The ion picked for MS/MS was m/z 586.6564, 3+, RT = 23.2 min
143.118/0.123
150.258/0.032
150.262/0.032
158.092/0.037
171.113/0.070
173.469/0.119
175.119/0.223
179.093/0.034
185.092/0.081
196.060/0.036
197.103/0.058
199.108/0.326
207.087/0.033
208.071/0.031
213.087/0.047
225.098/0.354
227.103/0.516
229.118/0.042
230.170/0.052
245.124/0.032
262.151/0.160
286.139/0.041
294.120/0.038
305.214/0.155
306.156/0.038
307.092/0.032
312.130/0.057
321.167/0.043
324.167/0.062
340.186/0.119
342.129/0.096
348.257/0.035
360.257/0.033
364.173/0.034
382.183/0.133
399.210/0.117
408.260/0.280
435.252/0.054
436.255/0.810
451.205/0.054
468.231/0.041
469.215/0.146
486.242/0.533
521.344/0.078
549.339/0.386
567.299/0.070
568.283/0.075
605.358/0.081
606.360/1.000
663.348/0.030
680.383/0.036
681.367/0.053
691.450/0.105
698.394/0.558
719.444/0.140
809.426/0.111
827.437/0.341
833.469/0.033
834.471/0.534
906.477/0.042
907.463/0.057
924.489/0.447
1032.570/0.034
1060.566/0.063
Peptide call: [+304.2054]-MLGLDPEIVSHSR, probability 0.99
Formula: C69[13C]7H128N21[15N]O23S
Calculated monoisotopic mass: 1756.9449 Da
Intensity explained: 92%
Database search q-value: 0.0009
Source protein: Elongation factor 3A (YEF3, P16521)
Annotation: 143.118 (internal LG-CO) | 158.092 (y1-NH3) | 171.113 (internal LG) | 175.119 (y1) | 185.092 (internal DP-CO) | 197.103 (internal SH-CO) | 199.108 (internal PE-CO) | 207.087 (internal SH-H2O) | 213.087 (internal DP) | 225.098 (internal SH) | 227.103 (internal PE) | 229.118 (internal LD) | 245.124 (y2-NH3) | 262.151 (y2) | 286.139 (internal GLD) | 294.120 (internal SHS-H2O) | 305.214 (tag ion) | 306.156 (internal VSH-H2O) | 312.130 (internal SHS) | 324.167 (internal VSH) | 340.186 (internal PEI) | 342.129 (internal DPE) | 382.183 (y3-NH3) | 399.210 (y3) | 408.260 (a1) | 436.255 (b1) | 468.231 (y4-H2O) | 469.215 (y4-NH3) | 486.242 (y4) | 521.344 (a2) | 549.339 (b2) | 567.299 (y5-H2O) | 568.283 (y5-NH3) | 606.360 (b3) | 663.348 (internal PEIVSH) | 680.383 (y6-H2O) | 681.367 (y6-NH3) | 691.450 (a4) | 698.394 (y6) | 719.444 (b4) | 809.426 (y7-H2O) | 827.437 (y7) | 834.471 (b5) | 906.477 (y8-H2O) | 907.463 (y8-NH3) | 924.489 (y8) | 1032.570 (a7) | 1060.566 (b7)

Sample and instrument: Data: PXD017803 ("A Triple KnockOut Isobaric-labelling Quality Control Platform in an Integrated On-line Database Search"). Sample: Saccharomyces cerevisiae. Proteolysis was carried out with trypsin. The fragmentation method was HCD.